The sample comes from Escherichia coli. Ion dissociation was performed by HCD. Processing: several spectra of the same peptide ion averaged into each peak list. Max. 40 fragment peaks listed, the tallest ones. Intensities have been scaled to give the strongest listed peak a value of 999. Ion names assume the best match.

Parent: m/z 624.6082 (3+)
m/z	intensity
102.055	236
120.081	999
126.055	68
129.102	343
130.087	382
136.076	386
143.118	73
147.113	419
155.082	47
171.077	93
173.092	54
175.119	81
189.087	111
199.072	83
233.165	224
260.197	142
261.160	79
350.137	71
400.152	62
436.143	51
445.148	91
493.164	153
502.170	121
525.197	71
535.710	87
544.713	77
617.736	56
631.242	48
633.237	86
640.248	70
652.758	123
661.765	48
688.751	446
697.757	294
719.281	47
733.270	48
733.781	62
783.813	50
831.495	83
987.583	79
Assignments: 102.055 [a(1)]; 120.081 [F immonium]; 129.102 [y(1)-H2O]; 130.087 [y(1)-NH3]; 136.076 [Y immonium]; 147.113 [y(1)]; 189.087 [a(2)]; 199.072 [b(2)-H2O]; 233.165 [internal FL-CO]; 260.197 [y(2)]; 261.160 [internal FL]; 350.137 [internal YDA]
Top hit: ESEYNLDNLYDAFLK, carrying a potassium ion in place of a proton (+37.956 Da) at an undetermined site 0.60; alternatively something else 0.40